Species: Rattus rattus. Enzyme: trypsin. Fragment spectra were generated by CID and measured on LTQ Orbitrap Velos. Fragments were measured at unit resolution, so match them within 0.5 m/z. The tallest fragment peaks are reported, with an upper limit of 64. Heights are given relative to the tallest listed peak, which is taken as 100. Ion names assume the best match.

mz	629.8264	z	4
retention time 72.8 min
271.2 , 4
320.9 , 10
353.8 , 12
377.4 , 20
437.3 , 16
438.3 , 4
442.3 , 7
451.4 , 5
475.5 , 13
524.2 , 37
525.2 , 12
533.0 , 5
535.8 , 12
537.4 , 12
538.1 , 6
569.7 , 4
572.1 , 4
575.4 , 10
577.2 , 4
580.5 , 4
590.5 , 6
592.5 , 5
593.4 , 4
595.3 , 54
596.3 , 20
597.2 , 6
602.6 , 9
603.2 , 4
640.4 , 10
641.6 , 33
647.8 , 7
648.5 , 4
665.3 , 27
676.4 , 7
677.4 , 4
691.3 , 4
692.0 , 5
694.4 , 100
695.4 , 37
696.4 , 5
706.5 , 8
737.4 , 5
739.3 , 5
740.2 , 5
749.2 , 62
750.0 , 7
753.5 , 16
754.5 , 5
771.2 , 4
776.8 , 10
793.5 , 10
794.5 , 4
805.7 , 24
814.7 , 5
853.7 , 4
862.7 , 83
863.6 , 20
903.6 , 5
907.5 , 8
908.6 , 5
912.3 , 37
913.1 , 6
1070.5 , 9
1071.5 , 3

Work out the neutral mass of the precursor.
The calculation (m/z − 1.00728) × 4 returns 2515.276 Da.

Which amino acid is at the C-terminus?
That is arginine (R).

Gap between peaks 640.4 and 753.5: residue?
Measured gap 113.1 versus residue mass 113.1: a match to leucine or isoleucine (L/I).

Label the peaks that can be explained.
y3 437.3
y4 524.2
y5 595.3
y6 694.4
y7 793.5
y8 907.5
b1 442.3
b2²⁺ 271.2
b3 640.4
b3²⁺ 320.9
b4 753.5
b4²⁺ 377.4
b6²⁺ 475.5
b8²⁺ 590.5
b10²⁺ 691.3
b11²⁺ 749.2
b12²⁺ 805.7
b13²⁺ 862.7
b14²⁺ 912.3
y6-H2O 676.4
y3 M+1 438.3
y4 M+1 525.2
y5 M+1 596.3
y6 M+1 695.4
b4 M+1 754.5
y7 M+1 794.5
y8 M+1 908.6

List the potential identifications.
[iTRAQ8plex]-HVVLPVDDDSDLNVVASFDR
Confidence: 99%

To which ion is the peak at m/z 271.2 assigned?
m/z 271.2 is identified as b2²⁺, representing the first 2 residues (HV), charge 2+.

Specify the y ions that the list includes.
y3, y4, y5, y6, y7 and y8.